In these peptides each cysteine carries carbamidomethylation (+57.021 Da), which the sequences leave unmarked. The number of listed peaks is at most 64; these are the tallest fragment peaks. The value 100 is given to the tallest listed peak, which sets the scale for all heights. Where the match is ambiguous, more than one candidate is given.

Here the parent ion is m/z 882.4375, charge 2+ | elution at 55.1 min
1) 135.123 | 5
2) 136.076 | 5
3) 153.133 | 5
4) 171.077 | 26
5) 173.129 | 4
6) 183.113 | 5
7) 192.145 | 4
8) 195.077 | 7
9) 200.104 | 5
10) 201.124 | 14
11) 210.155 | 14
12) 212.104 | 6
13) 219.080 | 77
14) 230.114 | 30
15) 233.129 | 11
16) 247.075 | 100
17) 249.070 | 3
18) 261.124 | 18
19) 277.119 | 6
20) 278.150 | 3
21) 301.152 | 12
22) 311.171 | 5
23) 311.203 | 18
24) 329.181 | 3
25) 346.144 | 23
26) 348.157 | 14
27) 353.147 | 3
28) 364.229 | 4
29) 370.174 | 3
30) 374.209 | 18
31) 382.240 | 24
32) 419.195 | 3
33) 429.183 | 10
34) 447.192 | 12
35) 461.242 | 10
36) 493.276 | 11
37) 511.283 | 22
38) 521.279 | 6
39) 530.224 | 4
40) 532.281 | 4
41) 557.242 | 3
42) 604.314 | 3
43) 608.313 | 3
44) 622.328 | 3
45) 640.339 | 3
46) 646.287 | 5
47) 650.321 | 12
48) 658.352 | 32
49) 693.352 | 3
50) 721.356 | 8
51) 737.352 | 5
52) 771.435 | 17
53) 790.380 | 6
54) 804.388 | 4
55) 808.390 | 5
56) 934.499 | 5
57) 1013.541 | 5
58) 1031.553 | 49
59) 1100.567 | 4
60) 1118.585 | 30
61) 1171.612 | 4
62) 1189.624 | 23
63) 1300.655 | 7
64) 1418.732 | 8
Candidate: DMVTQASPYLFEATGK[Label:13C(6)] - 99%
Theoretical neutral mass: 1762.8543 Da | Precursor mass error: +3.5 ppm | Bonds covered: 14 of 15 | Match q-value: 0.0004 | From protein: Calcium-activated chloride channel regulator 1 (Clca1, Q9D7Z6) | Residues: 55-70 | Taxon: Mus musculus | Measured neutral mass: 1762.860 Da
Assigned peaks:
| m/z | ion |
|---|---|
| 247.075 | b2+ |
| 219.080 | a2+ |
| 1031.553 | y9+ |
| 658.352 | y6+ |
| 230.114 | int TQ |
| 1118.585 | y10+ |
| 382.240 | y4+ |
| 1189.624 | y11+ |
| 346.144 | b3+ |
| 511.283 | y5+ |
| 374.209 | int PYL |
| 311.203 | y3+ |
| 261.124 | int PY |
| 771.435 | y7+ |
| 348.157 | int SPY |
| 201.124 | int VT |
| 210.155 | y2+ |
| 447.192 | b4+ |
| 301.152 | int TQA |
| 650.321 | int PYLFE |
| 233.129 | int PY-CO |
| 493.276 | y5-H2O+ |
| 429.183 | b4-H2O+ |
| 461.242 | int SPYL |
| 721.356 | int PYLFEA |
| 1418.732 | y13+ |
| 1300.655 | y12-NH3+ |
| 277.119 | int FE |
| 521.279 | int PYLF |
| 212.104 | int TQ-H2O |
| 934.499 | y8+ |
| 183.113 | int VT-H2O |
| 136.076 | immonium Y |
| 646.287 | b6+ |
| 311.171 | int VTQ-H2O |
| 135.123 | y1-H2O+ |
| 153.133 | y1+ |
| 200.104 | int QA |
| 1013.541 | y9-H2O+ |
| 1100.567 | y10-H2O+ |
| 364.229 | y4-H2O+ |
| 1171.612 | y11-H2O+ |
| 173.129 | int VT-CO |
| 192.145 | y2-H2O+ |
| 557.242 | b5-H2O+ |
| 419.195 | a4+ |
| 640.339 | y6-H2O+ |
| 329.181 | int VTQ |

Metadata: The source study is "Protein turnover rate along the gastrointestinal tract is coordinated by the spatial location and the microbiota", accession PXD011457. Sampled organism(s): Mus musculus. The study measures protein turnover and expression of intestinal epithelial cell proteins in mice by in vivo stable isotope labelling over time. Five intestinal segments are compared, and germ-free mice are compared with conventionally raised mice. Proteins were digested with trypsin. Fragmented using HCD.